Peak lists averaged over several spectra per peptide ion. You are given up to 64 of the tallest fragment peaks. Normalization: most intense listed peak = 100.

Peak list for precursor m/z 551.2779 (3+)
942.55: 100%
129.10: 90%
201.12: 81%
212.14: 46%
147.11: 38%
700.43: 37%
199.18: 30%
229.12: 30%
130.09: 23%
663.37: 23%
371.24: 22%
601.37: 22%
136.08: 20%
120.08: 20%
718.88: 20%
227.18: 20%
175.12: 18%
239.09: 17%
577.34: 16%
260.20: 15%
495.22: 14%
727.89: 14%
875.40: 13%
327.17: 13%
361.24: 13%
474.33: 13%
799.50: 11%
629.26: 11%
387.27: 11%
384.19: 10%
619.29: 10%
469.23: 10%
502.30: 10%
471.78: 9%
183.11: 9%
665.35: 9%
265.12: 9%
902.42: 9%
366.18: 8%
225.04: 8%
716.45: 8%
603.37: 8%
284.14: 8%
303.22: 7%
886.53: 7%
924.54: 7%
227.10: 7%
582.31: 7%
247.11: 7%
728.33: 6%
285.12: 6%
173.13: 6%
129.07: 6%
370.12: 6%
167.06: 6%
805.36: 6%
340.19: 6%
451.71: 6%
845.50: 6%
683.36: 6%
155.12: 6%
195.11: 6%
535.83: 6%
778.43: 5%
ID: VEGDT[Phospho]KPELELTLK
P(correct): 99%
Modified residues: phosphorylation on T5
Calculated monoisotopic mass: 1650.8117 Da
Intensity explained: 50%
Protein: Small ribosomal subunit protein uS8 (rpsH, P0A7W7)
Residues: 51-64
Order taken from the database: V1-E2, G3-T5
Annotation: 129.10 -> y1-H2O; 130.09 -> y1-NH3; 147.11 -> y1; 201.12 -> a2; 229.12 -> b2; 260.20 -> y2; 340.19 -> internal PEL; 361.24 -> y3; 469.23 -> internal PELE; 471.78 -> y8^2; 474.33 -> y4; 535.83 -> y9^2; 577.34 -> y10-H3PO4^2; 582.31 -> internal PELEL; 603.37 -> y5; 663.37 -> y12-H3PO4^2; 683.36 -> internal PELELT; 716.45 -> y6; 727.89 -> y13-H3PO4^2; 845.50 -> y7; 924.54 -> y8-H2O; 942.55 -> y8

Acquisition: organism=Escherichia coli. The spectra were recorded with HCD fragmentation.